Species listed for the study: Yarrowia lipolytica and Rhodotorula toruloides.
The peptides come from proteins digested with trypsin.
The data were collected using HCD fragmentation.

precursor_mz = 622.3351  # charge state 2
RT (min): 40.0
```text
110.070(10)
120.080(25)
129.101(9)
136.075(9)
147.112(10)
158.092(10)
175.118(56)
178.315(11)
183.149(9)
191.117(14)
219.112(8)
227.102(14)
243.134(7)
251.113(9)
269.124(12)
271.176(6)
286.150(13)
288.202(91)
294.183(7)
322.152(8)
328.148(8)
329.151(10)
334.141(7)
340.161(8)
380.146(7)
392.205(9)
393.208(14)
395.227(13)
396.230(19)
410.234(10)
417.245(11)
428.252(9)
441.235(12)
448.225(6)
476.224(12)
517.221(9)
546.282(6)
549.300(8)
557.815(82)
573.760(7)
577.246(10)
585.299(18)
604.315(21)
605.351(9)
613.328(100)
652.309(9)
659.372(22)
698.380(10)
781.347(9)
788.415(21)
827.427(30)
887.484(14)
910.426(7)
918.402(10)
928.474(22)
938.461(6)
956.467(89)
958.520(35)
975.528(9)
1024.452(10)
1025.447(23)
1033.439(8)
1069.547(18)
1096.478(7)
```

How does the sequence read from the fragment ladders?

Precursor neutral mass is 1242.656 Da (m/z 622.3351, charge state 2+).

From a start of water plus a proton (19.018), the y ions read from the C-terminal end:
y1 175.118: +156.100 = R
y2 288.202: +113.084 = L/I
y3 417.245: +129.043 = E
y4 546.282: +129.037 = E
y5 659.372: +113.090 = L/I
y6 788.415: +129.043 = E
y7 887.484: +99.069 = V
y8 958.520: +71.036 = A
MH+ exceeds the last y ion by 285.14, corresponding to possibly E + R, or V + W (order not shown)

The b series goes from the N-terminus, and its starting value is a proton (1.007):
b2 286.150: +285.143 = possibly E + R, or V + W (order not shown)
b? 585.299: +299.149 = possibly L/I + W (order not shown)
b? 698.380: +113.081 = L/I
b? 827.427: +129.047 = E
b? 956.467: +129.040 = E
b? 1069.547: +113.080 = L/I
Between the last b ion and the whole peptide (MH+ - H2O): 156.11 = R

Combined: (285.143 Da)AVELEELR. These steps give only the mass of each gap. Each L may be isoleucine.

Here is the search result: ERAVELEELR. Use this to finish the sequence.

285.143: ER, 285.144 by calculation
Calculated mass 1242.657 Da; observed 1242.656 Da.

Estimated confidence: almost certain, 99%
Fragment ions:
y1-NH3: 158.092
y1: 175.118
int. EL: 243.134
b2-NH3: 269.124
y2-NH3: 271.176
b2: 286.150
y2: 288.202
b3-NH3: 340.161
y3: 417.245
y4: 546.282
y9-NH3^2: 549.300
y9^2: 557.815
b5: 585.299
precursor-H2O^2: 613.328
y5: 659.372
b6: 698.380
y6: 788.415
b7: 827.427
y7: 887.484
a8: 928.474
b8-H2O: 938.461
b8: 956.467
y8: 958.520
b9: 1069.547